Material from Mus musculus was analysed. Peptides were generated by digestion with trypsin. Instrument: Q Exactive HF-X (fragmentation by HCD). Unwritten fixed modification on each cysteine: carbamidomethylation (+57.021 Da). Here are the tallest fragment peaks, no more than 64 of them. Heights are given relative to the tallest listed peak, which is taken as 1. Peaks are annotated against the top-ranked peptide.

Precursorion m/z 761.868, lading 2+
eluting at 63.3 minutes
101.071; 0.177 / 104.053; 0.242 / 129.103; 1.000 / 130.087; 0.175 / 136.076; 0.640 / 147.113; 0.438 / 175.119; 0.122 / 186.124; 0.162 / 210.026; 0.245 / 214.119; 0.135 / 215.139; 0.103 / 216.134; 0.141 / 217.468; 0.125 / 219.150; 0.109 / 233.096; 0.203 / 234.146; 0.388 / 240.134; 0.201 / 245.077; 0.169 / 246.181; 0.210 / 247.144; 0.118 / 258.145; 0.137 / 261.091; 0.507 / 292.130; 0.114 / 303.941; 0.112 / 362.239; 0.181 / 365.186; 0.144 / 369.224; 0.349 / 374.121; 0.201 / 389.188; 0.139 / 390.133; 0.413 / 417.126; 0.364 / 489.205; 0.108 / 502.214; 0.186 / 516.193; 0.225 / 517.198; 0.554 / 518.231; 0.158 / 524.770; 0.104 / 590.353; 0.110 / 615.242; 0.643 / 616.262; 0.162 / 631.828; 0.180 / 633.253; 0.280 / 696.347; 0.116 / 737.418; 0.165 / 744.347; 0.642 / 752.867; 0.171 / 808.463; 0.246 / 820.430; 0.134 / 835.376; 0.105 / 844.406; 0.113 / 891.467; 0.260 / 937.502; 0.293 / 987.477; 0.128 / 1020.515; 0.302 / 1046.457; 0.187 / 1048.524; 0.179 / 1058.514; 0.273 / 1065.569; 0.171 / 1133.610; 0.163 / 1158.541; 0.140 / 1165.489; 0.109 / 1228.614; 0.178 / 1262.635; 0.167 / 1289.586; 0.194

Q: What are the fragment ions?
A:
147.113 → y(1) +K
234.146 → y(2) +S
365.186 → y(3) +M
820.430 → y(7)
891.467 → y(8) +A
1020.515 → y(9) +E
1133.610 → y(10) +L
1262.635 → y(11) +E
631.828 → y(11)^2+
696.347 → y(12)^2+ +E
261.091 → b(2) +ME
390.133 → b(3) +E
1158.541 → b(10)
1289.586 → b(11) +M
129.103 → y(1)-18
130.087 → y(1)-17
216.134 → y(2)-18
233.096 → a(2)
752.867 → prec-18^2+
104.053 → imm(M)

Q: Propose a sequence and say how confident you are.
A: MEELEAGRELMSK
Confidence: 99%
Not ruled out: none

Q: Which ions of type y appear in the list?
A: y1, y2, y3, y7, y8, y9, y10, y11 and y12.